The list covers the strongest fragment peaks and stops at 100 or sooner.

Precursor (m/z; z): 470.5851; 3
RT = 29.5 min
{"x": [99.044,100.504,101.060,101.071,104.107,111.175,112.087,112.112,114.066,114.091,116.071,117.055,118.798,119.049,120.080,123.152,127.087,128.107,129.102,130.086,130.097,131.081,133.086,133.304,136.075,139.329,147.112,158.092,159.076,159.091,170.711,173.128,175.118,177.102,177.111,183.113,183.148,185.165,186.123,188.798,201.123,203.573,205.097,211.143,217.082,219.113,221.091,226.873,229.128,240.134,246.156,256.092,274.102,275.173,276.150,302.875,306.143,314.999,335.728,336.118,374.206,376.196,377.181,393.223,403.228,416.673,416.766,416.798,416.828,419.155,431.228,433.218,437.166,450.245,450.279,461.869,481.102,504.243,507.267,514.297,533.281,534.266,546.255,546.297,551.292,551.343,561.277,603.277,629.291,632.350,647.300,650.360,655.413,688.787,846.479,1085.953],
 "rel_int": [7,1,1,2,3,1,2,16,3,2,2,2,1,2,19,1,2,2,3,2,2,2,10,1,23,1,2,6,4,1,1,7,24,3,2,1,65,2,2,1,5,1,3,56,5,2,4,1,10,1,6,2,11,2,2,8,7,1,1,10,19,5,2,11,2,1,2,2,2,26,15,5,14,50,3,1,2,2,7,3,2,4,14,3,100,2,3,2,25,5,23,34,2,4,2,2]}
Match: (+26.02)-ALYGDTLVTGFAR [strong, 90%]
Modified residues: an acetaldehyde adduct on the N-terminus
Mass error: -1.1 ppm
Matched intensity: 78%
Backbone bonds with an ion: 11 of 12
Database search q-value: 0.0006
Fragment ions: 112.087 (imm. R-NH3); 120.080 (imm. F); 131.081 (internal TG-CO); 136.075 (imm. Y); 158.092 (y1-NH3); 159.076 (internal TG); 173.128 (internal VT-CO); 175.118 (y1); 177.102 (internal GF-CO); 183.113 (internal VT-H2O); 183.148 (a2); 201.123 (internal VT); 205.097 (internal GF); 211.143 (b2); 217.082 (internal DT); 219.113 (internal FA); 221.091 (internal YG); 229.128 (y2-NH3); 246.156 (y2); 256.092 (internal GDT-H2O); 274.102 (internal GDT); 276.150 (y5²⁺); 306.143 (internal TGF); 336.118 (internal YGD); 374.206 (b3); 376.196 (y3-NH3); 377.181 (internal TGFA); 393.223 (y3); 431.228 (b4); 433.218 (y4-NH3); 437.166 (internal YGDT); 450.245 (y4); 533.281 (y5-H2O); 534.266 (y5-NH3); 546.255 (b5); 551.292 (y5); 629.291 (b6-H2O); 632.350 (y6-H2O); 647.300 (b6); 650.360 (y6); 846.479 (y8-H2O)

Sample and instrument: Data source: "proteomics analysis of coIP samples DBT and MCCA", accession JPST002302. Sample: Mus musculus. Recorded for this sample: genotype: wild type; treatment: anti-MCCA antibody pull-down. Cleavage enzyme: trypsin. The mass spectrometer used was Q Exactive, with HCD as the fragmentation method.